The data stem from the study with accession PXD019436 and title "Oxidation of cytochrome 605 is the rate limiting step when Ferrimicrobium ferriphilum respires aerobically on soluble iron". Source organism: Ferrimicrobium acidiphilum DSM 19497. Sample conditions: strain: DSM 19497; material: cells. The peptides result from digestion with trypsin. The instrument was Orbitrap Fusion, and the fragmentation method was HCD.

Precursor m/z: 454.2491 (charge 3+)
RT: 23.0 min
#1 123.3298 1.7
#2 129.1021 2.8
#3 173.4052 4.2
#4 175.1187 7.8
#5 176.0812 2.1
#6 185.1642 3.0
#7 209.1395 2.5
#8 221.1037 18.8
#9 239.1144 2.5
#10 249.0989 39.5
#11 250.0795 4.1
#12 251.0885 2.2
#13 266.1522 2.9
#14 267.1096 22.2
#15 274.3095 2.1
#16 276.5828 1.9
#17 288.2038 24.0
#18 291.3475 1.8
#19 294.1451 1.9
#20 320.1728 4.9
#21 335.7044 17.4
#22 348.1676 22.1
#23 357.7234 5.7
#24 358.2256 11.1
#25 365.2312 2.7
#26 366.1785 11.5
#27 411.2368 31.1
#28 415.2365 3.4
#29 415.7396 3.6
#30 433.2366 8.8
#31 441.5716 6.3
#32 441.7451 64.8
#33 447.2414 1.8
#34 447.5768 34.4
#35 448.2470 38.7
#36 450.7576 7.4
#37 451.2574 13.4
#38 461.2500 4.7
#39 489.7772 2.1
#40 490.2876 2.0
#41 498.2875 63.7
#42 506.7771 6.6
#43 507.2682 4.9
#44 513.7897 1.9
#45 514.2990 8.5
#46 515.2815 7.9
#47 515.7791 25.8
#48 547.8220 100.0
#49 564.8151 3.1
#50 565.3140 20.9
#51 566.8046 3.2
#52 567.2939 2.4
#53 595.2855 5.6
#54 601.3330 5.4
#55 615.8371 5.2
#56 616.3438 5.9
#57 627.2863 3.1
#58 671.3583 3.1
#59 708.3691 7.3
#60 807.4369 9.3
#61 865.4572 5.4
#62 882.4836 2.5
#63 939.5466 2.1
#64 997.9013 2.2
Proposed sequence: EHVLPDRPEIR (0.99)
Modifications: none | Formula: C59H97N19O18 | Calculated mass: 1359.7259 Da | Error: -0.3 ppm | Explained intensity: 64% | Bond coverage: 8 of 10 | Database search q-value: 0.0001 | Protein match: Large ribosomal subunit protein uL30 (rpmD, A0A0D8FWZ1) | Taxon: Ferrimicrobium acidiphilum | Observed mass: 1359.725 Da | Residues the ladder does not order: P5-D6, P8-E9
Peak assignments:
ion	m/z
y1	175.12
y2	288.20
y4	514.30
y5(2+)	335.70
y7	882.48
y7(2+)	441.75
y8(2+)	498.29
y9(2+)	547.82
y10(3+)	411.24
b2	267.11
b3	366.18
y7-NH3	865.46
y8-NH3(2+)	489.78
b2-H2O	249.10
b3-H2O	348.17
b4-H2O	461.25
a2	239.11
prec-H2O(3+)	448.25
int(PDRPE)	595.29
int(PDRPEI)	708.37